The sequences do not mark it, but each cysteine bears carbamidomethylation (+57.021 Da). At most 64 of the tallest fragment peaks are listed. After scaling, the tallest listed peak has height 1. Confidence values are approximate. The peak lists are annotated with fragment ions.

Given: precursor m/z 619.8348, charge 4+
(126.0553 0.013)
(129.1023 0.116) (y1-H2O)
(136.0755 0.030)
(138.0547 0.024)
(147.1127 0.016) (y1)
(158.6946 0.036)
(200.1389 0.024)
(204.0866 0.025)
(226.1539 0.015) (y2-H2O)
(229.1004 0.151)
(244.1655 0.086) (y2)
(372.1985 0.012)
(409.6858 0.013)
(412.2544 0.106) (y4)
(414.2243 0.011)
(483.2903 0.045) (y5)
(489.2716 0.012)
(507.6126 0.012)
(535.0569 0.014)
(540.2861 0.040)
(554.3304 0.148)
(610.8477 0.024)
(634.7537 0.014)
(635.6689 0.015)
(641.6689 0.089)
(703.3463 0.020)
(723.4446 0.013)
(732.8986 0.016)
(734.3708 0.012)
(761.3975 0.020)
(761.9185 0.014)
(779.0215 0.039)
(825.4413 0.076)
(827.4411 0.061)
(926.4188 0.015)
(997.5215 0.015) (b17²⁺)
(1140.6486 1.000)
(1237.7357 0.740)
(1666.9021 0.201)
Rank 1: SPQPWGHM[Oxidation]LLWTAVLFLAAPPK
Probability: 0.60
Next best: anything else (prob. 0.40)

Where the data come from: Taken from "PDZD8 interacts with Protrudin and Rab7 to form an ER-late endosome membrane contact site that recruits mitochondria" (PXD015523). The sample material stems from Homo sapiens. Experimental condition: strain: HCT116; material: cells; treatment: DSP crosslinking; extract: immunoprecipitation, on-bead tryptic digest. The digesting enzyme was trypsin. The data come from Q Exactive Plus. These are deconvoluted peaks, so an ion of higher charge, the precursor included, can appear at its 1+ m/z.